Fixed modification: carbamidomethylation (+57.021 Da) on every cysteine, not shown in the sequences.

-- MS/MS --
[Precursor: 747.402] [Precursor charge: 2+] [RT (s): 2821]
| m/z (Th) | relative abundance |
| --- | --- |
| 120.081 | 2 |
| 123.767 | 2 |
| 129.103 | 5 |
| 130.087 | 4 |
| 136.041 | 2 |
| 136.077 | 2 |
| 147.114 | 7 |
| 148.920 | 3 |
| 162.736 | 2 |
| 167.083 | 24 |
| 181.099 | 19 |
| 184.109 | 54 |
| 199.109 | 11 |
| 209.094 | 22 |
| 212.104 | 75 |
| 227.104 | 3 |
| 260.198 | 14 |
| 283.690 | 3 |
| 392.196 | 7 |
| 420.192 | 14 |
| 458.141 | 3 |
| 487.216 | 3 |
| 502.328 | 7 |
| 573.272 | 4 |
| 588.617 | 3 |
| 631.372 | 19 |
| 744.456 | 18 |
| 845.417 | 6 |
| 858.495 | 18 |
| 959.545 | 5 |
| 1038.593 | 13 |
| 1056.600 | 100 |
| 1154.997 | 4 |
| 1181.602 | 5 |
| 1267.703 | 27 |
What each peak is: y1 +K (147.114) | y2 +L (260.198) | y4 +EI (502.328) | y5 +E (631.372) | y6 +I (744.456) | y7 +N (858.495) | y8 +T (959.545) | y9 +P (1056.600) | y11 +PN (1267.703) | b2 +EP (227.104) | y1-18 (129.103) | y1-17 (130.087) | y9-18 (1038.593) | b2-18 (209.094) | b4-18 (420.192) | b8-18 (845.417) | a2 (199.109) | int PN-28 (184.109) | int PN (212.104)
Rank 1: EPPNPTNIEEILK
Probability: 0.99
Modified residues: none | Explained intensity: 83% | Source protein: Tropomodulin-4 (TMOD4, Q9NZQ9) | Residues: 176-188 | Residues whose order the peaks leave open: E1-P2, P3-N4, E10-I11

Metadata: Origin (species): Homo sapiens. How were the ions fragmented? By HCD.